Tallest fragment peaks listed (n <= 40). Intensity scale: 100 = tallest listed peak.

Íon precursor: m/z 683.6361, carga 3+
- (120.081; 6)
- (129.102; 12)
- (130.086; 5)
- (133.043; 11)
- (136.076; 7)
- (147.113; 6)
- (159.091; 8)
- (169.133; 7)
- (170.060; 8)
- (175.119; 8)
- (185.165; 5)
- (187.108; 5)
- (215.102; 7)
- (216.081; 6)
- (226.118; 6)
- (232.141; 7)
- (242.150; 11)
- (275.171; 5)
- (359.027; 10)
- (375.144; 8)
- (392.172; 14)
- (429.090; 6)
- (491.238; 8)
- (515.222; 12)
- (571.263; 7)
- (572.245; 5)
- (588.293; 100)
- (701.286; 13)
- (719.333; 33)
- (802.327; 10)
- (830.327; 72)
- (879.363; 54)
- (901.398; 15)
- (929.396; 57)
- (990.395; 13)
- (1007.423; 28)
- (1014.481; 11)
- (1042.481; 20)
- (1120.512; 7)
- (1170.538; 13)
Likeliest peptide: DRQDGEEVLQC[Carbamidomethyl]MPVC[Carbamidomethyl]GR
Match probability: 0.99
Modified residues: carbamidomethylation on C11 and carbamidomethylation on C15; Chemical formula: C80H133N27O30S3; Precursor mass error: -0.4 ppm; Explained intensity: 83%; Cleavages seen: 13 of 16; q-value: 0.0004; Protein: Complement C1r subcomponent-like protein (C1RL, Q9NZP8); Position in protein: 218-234; Residues whose order the peaks leave open: D1-D4
Interpreted peaks: 133.043: imm(C(cam)), 175.119: y1, 232.141: y2, 242.150: internal LQ, 375.144: y3-NH3, 392.172: y3, 491.238: y4, 515.222: b4, 571.263: y5-NH3, 572.245: b5, 588.293: y5, 701.286: b6, 719.333: y6, 802.327: a7, 830.327: b7, 879.363: y7, 901.398: a8, 929.396: b8, 990.395: y8-NH3, 1007.423: y8, 1014.481: a9, 1042.481: b9, 1120.512: y9, 1170.538: b10

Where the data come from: The sample was taken from Homo sapiens. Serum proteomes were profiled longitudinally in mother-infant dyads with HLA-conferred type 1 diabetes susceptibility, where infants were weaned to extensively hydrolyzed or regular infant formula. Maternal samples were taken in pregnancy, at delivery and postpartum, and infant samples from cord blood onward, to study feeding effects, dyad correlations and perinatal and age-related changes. Experimental condition: material: serum; clinical group: HLA-conferred type 1 diabetes risk. enzyme=trypsin. Fragmentation: HCD; instrument: Q Exactive HF.